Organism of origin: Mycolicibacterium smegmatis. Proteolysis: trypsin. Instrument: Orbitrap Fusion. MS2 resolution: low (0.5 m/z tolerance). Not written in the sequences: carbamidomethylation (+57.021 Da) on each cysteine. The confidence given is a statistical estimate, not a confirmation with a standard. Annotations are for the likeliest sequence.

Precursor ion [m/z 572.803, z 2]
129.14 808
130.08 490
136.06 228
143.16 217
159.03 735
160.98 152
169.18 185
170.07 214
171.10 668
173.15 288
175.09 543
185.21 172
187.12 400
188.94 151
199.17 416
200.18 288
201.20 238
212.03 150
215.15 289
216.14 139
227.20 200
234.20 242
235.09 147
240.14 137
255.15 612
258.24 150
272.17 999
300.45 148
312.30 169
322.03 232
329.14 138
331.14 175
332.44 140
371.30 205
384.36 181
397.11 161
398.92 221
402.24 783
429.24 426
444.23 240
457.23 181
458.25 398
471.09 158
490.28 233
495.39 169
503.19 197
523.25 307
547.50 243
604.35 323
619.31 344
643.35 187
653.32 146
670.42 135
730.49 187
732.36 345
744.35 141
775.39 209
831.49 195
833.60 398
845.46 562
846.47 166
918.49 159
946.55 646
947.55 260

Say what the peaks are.
234.20 y2 +SK, 402.24 y4 +PA, 258.24 y5^2 +L, 643.35 y7 +GA, 730.49 y8 +S, 845.46 y9 +D, 129.14 y1-H2O, 397.11 b3-H2O, 272.17 a2, 846.47 y9 isotope

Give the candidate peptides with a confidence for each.
WIDSGALPASK
Estimated confidence: very strong, 99%